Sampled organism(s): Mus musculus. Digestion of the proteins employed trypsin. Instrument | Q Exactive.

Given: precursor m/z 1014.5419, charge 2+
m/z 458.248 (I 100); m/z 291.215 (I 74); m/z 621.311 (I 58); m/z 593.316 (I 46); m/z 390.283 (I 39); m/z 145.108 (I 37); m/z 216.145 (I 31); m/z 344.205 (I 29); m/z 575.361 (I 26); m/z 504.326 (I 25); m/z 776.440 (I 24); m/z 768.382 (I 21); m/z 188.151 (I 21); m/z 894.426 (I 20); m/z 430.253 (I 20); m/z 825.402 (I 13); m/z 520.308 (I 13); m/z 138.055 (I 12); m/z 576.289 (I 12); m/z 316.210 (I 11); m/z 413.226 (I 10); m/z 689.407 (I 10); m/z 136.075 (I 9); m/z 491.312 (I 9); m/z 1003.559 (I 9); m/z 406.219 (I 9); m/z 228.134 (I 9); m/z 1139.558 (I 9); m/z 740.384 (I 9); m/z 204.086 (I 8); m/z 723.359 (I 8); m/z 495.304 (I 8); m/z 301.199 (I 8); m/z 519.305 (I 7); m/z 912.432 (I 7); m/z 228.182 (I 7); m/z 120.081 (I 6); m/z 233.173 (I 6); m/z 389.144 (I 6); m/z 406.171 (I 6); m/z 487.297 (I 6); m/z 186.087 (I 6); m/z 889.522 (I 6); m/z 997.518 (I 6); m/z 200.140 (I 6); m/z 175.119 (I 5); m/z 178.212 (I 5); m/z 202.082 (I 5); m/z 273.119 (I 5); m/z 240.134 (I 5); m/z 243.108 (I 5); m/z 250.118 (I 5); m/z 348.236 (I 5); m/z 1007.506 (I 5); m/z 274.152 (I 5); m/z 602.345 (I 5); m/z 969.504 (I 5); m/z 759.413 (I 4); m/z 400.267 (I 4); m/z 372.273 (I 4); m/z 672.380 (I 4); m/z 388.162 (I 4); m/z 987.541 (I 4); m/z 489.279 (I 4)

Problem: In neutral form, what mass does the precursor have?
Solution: 2027.069 Da; that is (m/z − 1.00728) times 2.

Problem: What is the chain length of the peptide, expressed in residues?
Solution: 16 residues in total.

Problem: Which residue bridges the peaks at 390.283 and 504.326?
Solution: Observed 114.043, residue mass 114.043, matched to asparagine (N).

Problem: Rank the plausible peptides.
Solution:
1. [iTRAQ4plex]-AQNYFGSINISNANVK[iTRAQ4plex]: 99%

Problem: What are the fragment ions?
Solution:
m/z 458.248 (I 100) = b(3); m/z 291.215 (I 74) = y(1); m/z 621.311 (I 58) = b(4); m/z 593.316 (I 46) = a(4); m/z 390.283 (I 39) = y(2); m/z 145.108 (I 37) = whole tag; m/z 216.145 (I 31) = b(1); m/z 344.205 (I 29) = b(2); m/z 575.361 (I 26) = y(4); m/z 504.326 (I 25) = y(3); m/z 776.440 (I 24) = y(6); m/z 768.382 (I 21) = b(5); m/z 188.151 (I 21) = a(1); m/z 894.426 (I 20) = b(7)-18; m/z 430.253 (I 20) = a(3); m/z 825.402 (I 13) = b(6); m/z 520.308 (I 13) = ?; m/z 138.055 (I 12) = ?; m/z 576.289 (I 12) = ?; m/z 316.210 (I 11) = a(2); m/z 413.226 (I 10) = ?; m/z 689.407 (I 10) = y(5); m/z 136.075 (I 9) = Imm-Y; m/z 491.312 (I 9) = ?; m/z 1003.559 (I 9) = y(8); m/z 406.219 (I 9) = ?; m/z 228.134 (I 9) = int(IN); m/z 1139.558 (I 9) = b(9); m/z 740.384 (I 9) = a(5); m/z 204.086 (I 8) = ?; m/z 723.359 (I 8) = ?; m/z 495.304 (I 8) = ?; m/z 301.199 (I 8) = ?; m/z 519.305 (I 7) = ?; m/z 912.432 (I 7) = b(7); m/z 228.182 (I 7) = ?; m/z 120.081 (I 6) = Imm-F; m/z 233.173 (I 6) = ?; m/z 389.144 (I 6) = ?; m/z 406.171 (I 6) = int(QNY); m/z 487.297 (I 6) = y(3)-17; m/z 186.087 (I 6) = int(NA); m/z 889.522 (I 6) = y(7); m/z 997.518 (I 6) = ?; m/z 200.140 (I 6) = int(IN-28); m/z 175.119 (I 5) = ?; m/z 178.212 (I 5) = ?; m/z 202.082 (I 5) = int(SN); m/z 273.119 (I 5) = int(SNA); m/z 240.134 (I 5) = ?; m/z 243.108 (I 5) = int(QN); m/z 250.118 (I 5) = ?; m/z 348.236 (I 5) = ?; m/z 1007.506 (I 5) = b(8)-18; m/z 274.152 (I 5) = ?; m/z 602.345 (I 5) = y(10)^2; m/z 969.504 (I 5) = ?; m/z 759.413 (I 4) = y(6)-17; m/z 400.267 (I 4) = ?; m/z 372.273 (I 4) = y(2)-18; m/z 672.380 (I 4) = y(5)-17; m/z 388.162 (I 4) = ?; m/z 987.541 (I 4) = ?; m/z 489.279 (I 4) = ?

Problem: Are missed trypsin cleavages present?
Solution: It has none.